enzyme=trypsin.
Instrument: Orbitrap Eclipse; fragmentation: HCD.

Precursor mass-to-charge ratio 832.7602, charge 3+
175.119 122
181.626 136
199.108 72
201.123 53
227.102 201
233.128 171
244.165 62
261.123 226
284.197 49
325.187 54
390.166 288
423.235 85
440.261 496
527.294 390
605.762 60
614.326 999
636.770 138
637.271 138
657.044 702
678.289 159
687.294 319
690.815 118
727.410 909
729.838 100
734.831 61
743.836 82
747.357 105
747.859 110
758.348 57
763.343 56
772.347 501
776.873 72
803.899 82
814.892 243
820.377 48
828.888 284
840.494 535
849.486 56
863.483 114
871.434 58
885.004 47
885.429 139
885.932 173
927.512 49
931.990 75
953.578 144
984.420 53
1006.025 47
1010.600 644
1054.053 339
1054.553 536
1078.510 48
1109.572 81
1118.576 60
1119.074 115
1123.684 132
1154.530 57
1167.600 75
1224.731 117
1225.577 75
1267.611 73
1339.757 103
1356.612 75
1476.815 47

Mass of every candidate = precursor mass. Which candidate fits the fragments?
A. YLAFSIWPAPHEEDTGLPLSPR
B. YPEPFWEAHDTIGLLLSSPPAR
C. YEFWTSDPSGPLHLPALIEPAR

B: YPEPFWEAHDTIGLLLSSPPAR.

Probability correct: 0.99
Annotated peaks: 175.12 y1; 199.11 int(PE-CO); 201.12 int(LS); 227.10 int(PE); 233.13 a2; 261.12 b2; 284.20 int(IGL); 390.17 b3; 423.24 y4-NH3; 440.26 y4; 527.29 y5; 614.33 y6; 636.77 b10++; 637.27 b10++ iso1; 678.29 b11-H2O++; 687.29 b11++; 727.41 y7; 734.83 b12-H2O++; 743.84 b12++; 763.34 b13-H2O++; 772.35 b13++; 828.89 b14++; 840.49 y8; 885.43 b15++; 885.93 b15++ iso1; 931.99 y17++; 953.58 y9; 1010.60 y10; 1054.05 y19++; 1054.55 y19++ iso1; 1109.57 y20-H2O++; 1118.58 y20++; 1119.07 y20++ iso1; 1123.68 y11; 1224.73 y12; 1339.76 y13; 1476.82 y14